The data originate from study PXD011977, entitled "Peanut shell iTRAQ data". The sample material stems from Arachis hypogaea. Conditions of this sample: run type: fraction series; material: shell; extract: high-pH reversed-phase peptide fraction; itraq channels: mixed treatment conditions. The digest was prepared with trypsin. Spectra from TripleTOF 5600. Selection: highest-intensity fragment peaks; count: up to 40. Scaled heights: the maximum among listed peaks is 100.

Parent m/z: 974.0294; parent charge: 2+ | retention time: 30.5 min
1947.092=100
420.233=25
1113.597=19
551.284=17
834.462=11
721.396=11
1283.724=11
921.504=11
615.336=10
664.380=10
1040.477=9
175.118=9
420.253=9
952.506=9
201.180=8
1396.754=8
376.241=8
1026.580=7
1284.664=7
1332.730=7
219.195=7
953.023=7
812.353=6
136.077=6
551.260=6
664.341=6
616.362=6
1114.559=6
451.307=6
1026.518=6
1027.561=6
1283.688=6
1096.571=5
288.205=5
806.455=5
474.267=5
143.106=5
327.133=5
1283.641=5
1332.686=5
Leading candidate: (itraq8)-DMLGISPQSVPTLER
Conf.: near certain
Other possibilities: nothing close
PTMs: an iTRAQ 8-plex tag on the N-terminus
Chemical formula: C77[13C]7H143N22[15N]O27S
Calculated monoisotopic mass: 1946.0450 Da
From protein: Phytochrome (phyB, A0A109NWZ2)
Protein positions: 130-144
Precursor neutral mass: 1946.044 Da
Order not fixed by the main ion series: P7-V10, P11-E14
Peak identities: 175.118 is y1, 420.233 is b1, 551.284 is b2, 615.336 is y5, 721.396 is b4, 834.462 is b5, 921.504 is b6, 1096.571 is y10-17, 1113.597 is y10, 1283.688 is y12, 1332.730 is b10, 1396.754 is y13